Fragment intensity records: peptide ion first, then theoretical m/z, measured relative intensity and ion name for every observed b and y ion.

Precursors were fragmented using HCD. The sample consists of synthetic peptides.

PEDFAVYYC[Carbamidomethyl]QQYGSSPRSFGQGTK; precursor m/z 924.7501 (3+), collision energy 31
- Peak: 147.113, Intensity: 80 y1
- Peak: 227.103, Intensity: 348 b2
- Peak: 248.160, Intensity: 50 y2
- Peak: 305.182, Intensity: 85 y3
- Peak: 342.130, Intensity: 1000 b3
- Peak: 489.198, Intensity: 237 b4
- Peak: 489.262, Intensity: 48 y9 2+
- Peak: 490.262, Intensity: 84 y5
- Peak: 560.235, Intensity: 426 b5
- Peak: 604.805, Intensity: 56 y12 2+
- Peak: 659.304, Intensity: 184 b6
- Peak: 686.336, Intensity: 41 y13 2+
- Peak: 724.362, Intensity: 49 y7
- Peak: 814.395, Intensity: 64 y15 2+
- Peak: 822.367, Intensity: 80 b7
- Peak: 894.410, Intensity: 221 y16 2+
- Peak: 975.942, Intensity: 178 y17 2+
- Peak: 1057.473, Intensity: 252 y18 2+
- Peak: 1064.548, Intensity: 91 y10
- Peak: 1107.008, Intensity: 113 y19 2+
- Peak: 1142.526, Intensity: 103 y20 2+
- Peak: 1208.602, Intensity: 222 y12
- Peak: 1273.574, Intensity: 60 y22 2+
- Peak: 1371.665, Intensity: 127 y13
- Peak: 1499.724, Intensity: 67 y14

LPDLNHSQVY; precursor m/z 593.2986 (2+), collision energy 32
- Peak: 182.081, Intensity: 1000 y1
- Peak: 211.144, Intensity: 204 b2
- Peak: 281.150, Intensity: 513 y2
- Peak: 326.171, Intensity: 261 b3
- Peak: 345.682, Intensity: 88 b6 2+
- Peak: 374.175, Intensity: 65 y6 2+
- Peak: 389.198, Intensity: 185 b7 2+
- Peak: 453.227, Intensity: 853 b8 2+
- Peak: 502.762, Intensity: 132 b9 2+
- Peak: 536.757, Intensity: 460 y9 2+
- Peak: 553.298, Intensity: 77 b5
- Peak: 633.299, Intensity: 193 y5
- Peak: 690.357, Intensity: 222 b6
- Peak: 747.342, Intensity: 119 y6
- Peak: 777.389, Intensity: 326 b7
- Peak: 860.426, Intensity: 148 y7
- Peak: 905.448, Intensity: 643 b8
- Peak: 975.453, Intensity: 457 y8
- Peak: 1004.516, Intensity: 174 b9
- Peak: 1072.506, Intensity: 540 y9

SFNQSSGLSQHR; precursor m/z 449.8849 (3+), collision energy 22
- Peak: 175.119, Intensity: 11 y1
- Peak: 235.108, Intensity: 162 b2
- Peak: 264.138, Intensity: 20 y4 2+
- Peak: 312.178, Intensity: 18 y2
- Peak: 320.680, Intensity: 6 y5 2+
- Peak: 349.151, Intensity: 12 b3
- Peak: 349.191, Intensity: 16 y6 2+
- Peak: 392.707, Intensity: 35 y7 2+
- Peak: 436.223, Intensity: 147 y8 2+
- Peak: 440.236, Intensity: 15 y3
- Peak: 477.209, Intensity: 12 b4
- Peak: 500.252, Intensity: 98 y9 2+
- Peak: 527.268, Intensity: 59 y4
- Peak: 557.273, Intensity: 1000 y10 2+
- Peak: 564.241, Intensity: 5 b5
- Peak: 630.808, Intensity: 38 y11 2+
- Peak: 640.353, Intensity: 7 y5
- Peak: 697.374, Intensity: 29 y6
- Peak: 708.295, Intensity: 6 b7
- Peak: 784.406, Intensity: 29 y7
- Peak: 821.379, Intensity: 2 b8
- Peak: 871.438, Intensity: 65 y8

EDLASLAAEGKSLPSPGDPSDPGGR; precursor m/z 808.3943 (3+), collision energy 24
- Peak: 175.119, Intensity: 13 y1
- Peak: 245.077, Intensity: 184 b2
- Peak: 343.167, Intensity: 96 y7 2+
- Peak: 358.161, Intensity: 240 b3
- Peak: 386.215, Intensity: 1000 y4
- Peak: 429.191, Intensity: 142 y9 2+
- Peak: 429.198, Intensity: 142 b4
- Peak: 477.717, Intensity: 946 y10 2+
- Peak: 501.242, Intensity: 22 y5
- Peak: 516.230, Intensity: 100 b5
- Peak: 521.233, Intensity: 41 y11 2+
- Peak: 543.277, Intensity: 13 b11 2+
- Peak: 569.760, Intensity: 688 y12 2+
- Peak: 586.793, Intensity: 55 b12 2+
- Peak: 588.274, Intensity: 30 y6
- Peak: 626.302, Intensity: 41 y13 2+
- Peak: 629.314, Intensity: 147 b6
- Peak: 643.335, Intensity: 18 b13 2+
- Peak: 685.326, Intensity: 759 y7
- Peak: 700.351, Intensity: 146 b7
- Peak: 733.865, Intensity: 38 y15 2+
- Peak: 735.378, Intensity: 19 b15 2+
- Peak: 762.376, Intensity: 289 y16 2+
- Peak: 771.388, Intensity: 68 b8
- Peak: 800.353, Intensity: 68 y8
- Peak: 826.897, Intensity: 182 y17 2+
- Peak: 862.416, Intensity: 509 y18 2+
- Peak: 869.928, Intensity: 21 b18 2+
- Peak: 897.935, Intensity: 646 y19 2+
- Peak: 900.431, Intensity: 41 b9
- Peak: 918.455, Intensity: 17 b19 2+
- Peak: 954.428, Intensity: 482 y10
- Peak: 957.452, Intensity: 16 b10
- Peak: 997.993, Intensity: 412 y21 2+
- Peak: 1033.511, Intensity: 190 y22 2+
- Peak: 1041.460, Intensity: 86 y11
- Peak: 1085.547, Intensity: 26 b11
- Peak: 1090.053, Intensity: 26 y23 2+
- Peak: 1138.512, Intensity: 481 y12
- Peak: 1172.579, Intensity: 105 b12
- Peak: 1251.596, Intensity: 20 y13
- Peak: 1285.663, Intensity: 291 b13
- Peak: 1338.628, Intensity: 79 y14
- Peak: 1469.748, Intensity: 102 b15

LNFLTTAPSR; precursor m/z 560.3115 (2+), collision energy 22
- Peak: 175.119, Intensity: 26 y1
- Peak: 228.134, Intensity: 632 b2
- Peak: 316.672, Intensity: 12 y6 2+
- Peak: 359.204, Intensity: 304 y3
- Peak: 375.203, Intensity: 548 b3
- Peak: 430.241, Intensity: 211 y4
- Peak: 446.748, Intensity: 93 y8 2+
- Peak: 488.287, Intensity: 202 b4
- Peak: 503.769, Intensity: 44 y9 2+
- Peak: 531.289, Intensity: 476 y5
- Peak: 589.334, Intensity: 73 b5
- Peak: 632.336, Intensity: 1000 y6
- Peak: 690.382, Intensity: 32 b6
- Peak: 745.420, Intensity: 496 y7
- Peak: 761.419, Intensity: 42 b7
- Peak: 858.472, Intensity: 20 b8
- Peak: 892.489, Intensity: 541 y8
- Peak: 1006.532, Intensity: 72 y9

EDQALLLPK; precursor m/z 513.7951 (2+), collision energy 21
- Peak: 147.113, Intensity: 62 y1
- Peak: 244.166, Intensity: 1000 y2
- Peak: 245.077, Intensity: 91 b2
- Peak: 357.250, Intensity: 813 y3
- Peak: 373.135, Intensity: 84 b3
- Peak: 391.760, Intensity: 138 y7 2+
- Peak: 444.173, Intensity: 45 b4
- Peak: 449.274, Intensity: 42 y8 2+
- Peak: 470.334, Intensity: 596 y4
- Peak: 557.257, Intensity: 62 b5
- Peak: 583.418, Intensity: 519 y5
- Peak: 654.455, Intensity: 546 y6
- Peak: 670.341, Intensity: 90 b6
- Peak: 782.513, Intensity: 190 y7
- Peak: 783.425, Intensity: 56 b7
- Peak: 897.540, Intensity: 27 y8

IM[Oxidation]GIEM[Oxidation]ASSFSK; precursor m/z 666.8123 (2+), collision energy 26
- Peak: 147.113, Intensity: 60 y1
- Peak: 234.145, Intensity: 156 y2
- Peak: 261.127, Intensity: 607 b2
- Peak: 318.148, Intensity: 316 b3
- Peak: 381.213, Intensity: 73 y3
- Peak: 431.232, Intensity: 183 b4
- Peak: 451.700, Intensity: 22 y8 2+
- Peak: 468.245, Intensity: 106 y4
- Peak: 508.242, Intensity: 8 y9 2+
- Peak: 536.753, Intensity: 25 y10 2+
- Peak: 555.277, Intensity: 135 y5
- Peak: 560.275, Intensity: 46 b5
- Peak: 610.270, Intensity: 653 y11 2+
- Peak: 626.314, Intensity: 177 y6
- Peak: 707.310, Intensity: 18 b6
- Peak: 773.350, Intensity: 159 y7
- Peak: 778.347, Intensity: 26 b7
- Peak: 865.379, Intensity: 14 b8
- Peak: 902.392, Intensity: 490 y8
- Peak: 952.411, Intensity: 8 b9
- Peak: 1015.477, Intensity: 71 y9
- Peak: 1072.498, Intensity: 1000 y10
- Peak: 1099.480, Intensity: 12 b10
- Peak: 1186.512, Intensity: 7 b11
- Peak: 1219.533, Intensity: 64 y11

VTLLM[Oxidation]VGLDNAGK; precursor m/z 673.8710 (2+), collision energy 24
- Peak: 147.113, Intensity: 25 y1
- Peak: 201.123, Intensity: 172 b2
- Peak: 204.134, Intensity: 102 y2
- Peak: 275.171, Intensity: 48 y3
- Peak: 314.207, Intensity: 215 b3
- Peak: 389.214, Intensity: 78 y4
- Peak: 427.292, Intensity: 162 b4
- Peak: 460.729, Intensity: 88 y9 2+
- Peak: 504.241, Intensity: 136 y5
- Peak: 517.271, Intensity: 226 y10 2+
- Peak: 573.813, Intensity: 396 y11 2+
- Peak: 574.327, Intensity: 386 b5
- Peak: 617.325, Intensity: 100 y6
- Peak: 624.337, Intensity: 151 y12 2+
- Peak: 673.395, Intensity: 189 b6
- Peak: 674.347, Intensity: 1000 y7
- Peak: 730.417, Intensity: 29 b7
- Peak: 773.415, Intensity: 494 y8
- Peak: 843.501, Intensity: 26 b8
- Peak: 920.451, Intensity: 589 y9
- Peak: 958.528, Intensity: 15 b9
- Peak: 1033.535, Intensity: 280 y10
- Peak: 1072.571, Intensity: 10 b10
- Peak: 1143.608, Intensity: 30 b11
- Peak: 1146.619, Intensity: 141 y11
- Peak: 1200.629, Intensity: 6 b12
- Peak: 1247.666, Intensity: 21 y12

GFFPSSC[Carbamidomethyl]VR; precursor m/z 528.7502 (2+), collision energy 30
- Peak: 175.119, Intensity: 35 y1
- Peak: 205.097, Intensity: 141 b2
- Peak: 352.166, Intensity: 32 b3
- Peak: 353.171, Intensity: 577 y6 2+
- Peak: 426.705, Intensity: 144 y7 2+
- Peak: 434.218, Intensity: 21 y3
- Peak: 521.250, Intensity: 75 y4
- Peak: 608.282, Intensity: 197 y5
- Peak: 705.335, Intensity: 1000 y6
- Peak: 783.313, Intensity: 18 b7
- Peak: 852.403, Intensity: 97 y7

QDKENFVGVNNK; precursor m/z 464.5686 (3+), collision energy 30
- Peak: 147.113, Intensity: 35 y1
- Peak: 244.093, Intensity: 14 b2
- Peak: 261.156, Intensity: 113 y2
- Peak: 315.682, Intensity: 10 y6 2+
- Peak: 375.199, Intensity: 187 y3
- Peak: 381.674, Intensity: 15 b6 2+
- Peak: 474.267, Intensity: 63 y4
- Peak: 501.230, Intensity: 14 b4
- Peak: 531.289, Intensity: 1000 y5
- Peak: 615.273, Intensity: 62 b5
- Peak: 630.357, Intensity: 210 y6
- Peak: 762.342, Intensity: 114 b6
- Peak: 777.425, Intensity: 14 y7

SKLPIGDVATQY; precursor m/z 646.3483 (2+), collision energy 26
- Peak: 182.081, Intensity: 645 y1
- Peak: 216.134, Intensity: 737 b2
- Peak: 310.140, Intensity: 524 y2
- Peak: 329.218, Intensity: 670 b3
- Peak: 405.740, Intensity: 43 b8 2+
- Peak: 411.187, Intensity: 322 y3
- Peak: 426.271, Intensity: 88 b4
- Peak: 441.258, Intensity: 95 b9 2+
- Peak: 482.225, Intensity: 116 y4
- Peak: 491.782, Intensity: 201 b10 2+
- Peak: 539.355, Intensity: 610 b5
- Peak: 555.811, Intensity: 402 b11 2+
- Peak: 581.293, Intensity: 109 y5
- Peak: 596.377, Intensity: 95 b6
- Peak: 711.404, Intensity: 339 b7
- Peak: 753.341, Intensity: 110 y7
- Peak: 810.472, Intensity: 524 b8
- Peak: 866.425, Intensity: 48 y8
- Peak: 881.509, Intensity: 1000 b9
- Peak: 963.478, Intensity: 834 y9
- Peak: 982.557, Intensity: 889 b10
- Peak: 1076.562, Intensity: 360 y10
- Peak: 1110.615, Intensity: 584 b11

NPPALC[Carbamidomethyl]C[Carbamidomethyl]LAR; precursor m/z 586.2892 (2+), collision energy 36
- Peak: 175.119, Intensity: 115 y1
- Peak: 212.103, Intensity: 77 b2
- Peak: 246.156, Intensity: 42 y2
- Peak: 309.156, Intensity: 24 b3
- Peak: 340.154, Intensity: 29 y5 2+
- Peak: 359.240, Intensity: 27 y3
- Peak: 380.193, Intensity: 7 b4
- Peak: 396.696, Intensity: 13 y6 2+
- Peak: 480.741, Intensity: 246 y8 2+
- Peak: 519.271, Intensity: 104 y4
- Peak: 529.268, Intensity: 200 y9 2+
- Peak: 679.301, Intensity: 276 y5
- Peak: 792.385, Intensity: 295 y6
- Peak: 863.423, Intensity: 375 y7
- Peak: 926.422, Intensity: 8 b8
- Peak: 960.475, Intensity: 1000 y8

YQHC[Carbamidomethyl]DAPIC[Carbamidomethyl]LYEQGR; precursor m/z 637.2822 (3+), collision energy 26
- Peak: 175.119, Intensity: 19 y1
- Peak: 232.140, Intensity: 67 y2
- Peak: 292.129, Intensity: 8 b2
- Peak: 326.656, Intensity: 78 y5 2+
- Peak: 360.199, Intensity: 182 y3
- Peak: 383.198, Intensity: 46 y6 2+
- Peak: 388.145, Intensity: 55 b6 2+
- Peak: 429.188, Intensity: 20 b3
- Peak: 436.671, Intensity: 568 b7 2+
- Peak: 463.213, Intensity: 183 y7 2+
- Peak: 489.242, Intensity: 431 y4
- Peak: 493.213, Intensity: 144 b8 2+
- Peak: 568.282, Intensity: 171 y9 2+
- Peak: 573.229, Intensity: 286 b9 2+
- Peak: 589.219, Intensity: 18 b4
- Peak: 603.800, Intensity: 6 y10 2+
- Peak: 629.771, Intensity: 110 b10 2+
- Peak: 652.305, Intensity: 1000 y5
- Peak: 704.246, Intensity: 47 b5
- Peak: 711.302, Intensity: 35 b11 2+
- Peak: 765.389, Intensity: 611 y6
- Peak: 775.283, Intensity: 457 b6
- Peak: 775.824, Intensity: 7 b12 2+
- Peak: 809.859, Intensity: 15 y13 2+
- Peak: 872.336, Intensity: 33 b7
- Peak: 925.420, Intensity: 677 y7
- Peak: 985.420, Intensity: 348 b8
- Peak: 1038.504, Intensity: 71 y8
- Peak: 1135.556, Intensity: 29 y9
- Peak: 1145.450, Intensity: 87 b9
- Peak: 1258.534, Intensity: 55 b10

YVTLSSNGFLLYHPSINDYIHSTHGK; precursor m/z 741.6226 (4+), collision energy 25
- Peak: 147.113, Intensity: 23 y1
- Peak: 204.134, Intensity: 22 y2
- Peak: 263.139, Intensity: 692 b2
- Peak: 333.670, Intensity: 46 y6 2+
- Peak: 341.193, Intensity: 17 y3
- Peak: 364.187, Intensity: 289 b3
- Peak: 390.212, Intensity: 16 y7 2+
- Peak: 471.743, Intensity: 43 y8 2+
- Peak: 477.271, Intensity: 48 b4
- Peak: 529.273, Intensity: 68 y5
- Peak: 535.930, Intensity: 35 y14 3+
- Peak: 564.303, Intensity: 31 b5
- Peak: 627.980, Intensity: 34 y16 3+
- Peak: 651.335, Intensity: 16 b6
- Peak: 665.674, Intensity: 39 y17 3+
- Peak: 666.332, Intensity: 119 y6
- Peak: 714.697, Intensity: 28 y18 3+
- Peak: 733.704, Intensity: 77 y19 3+
- Peak: 734.863, Intensity: 272 y13 2+
- Peak: 765.378, Intensity: 20 b7
- Peak: 771.719, Intensity: 128 y20 3+
- Peak: 779.416, Intensity: 30 y7
- Peak: 800.729, Intensity: 393 y21 3+
- Peak: 803.392, Intensity: 141 y14 2+
- Peak: 812.406, Intensity: 19 b21 3+
- Peak: 829.740, Intensity: 1000 y22 3+
- Peak: 867.435, Intensity: 260 y23 3+
- Peak: 875.099, Intensity: 16 b23 3+
- Peak: 884.924, Intensity: 172 y15 2+
- Peak: 901.117, Intensity: 835 y24 3+
- Peak: 934.140, Intensity: 24 y25 3+
- Peak: 941.466, Intensity: 225 y16 2+
- Peak: 942.479, Intensity: 145 y8
- Peak: 998.008, Intensity: 230 y17 2+
- Peak: 1071.542, Intensity: 77 y18 2+
- Peak: 1100.053, Intensity: 149 y19 2+
- Peak: 1157.074, Intensity: 87 y20 2+
- Peak: 1171.549, Intensity: 20 y10
- Peak: 1200.590, Intensity: 96 y21 2+
- Peak: 1244.106, Intensity: 357 y22 2+
- Peak: 1468.718, Intensity: 48 y13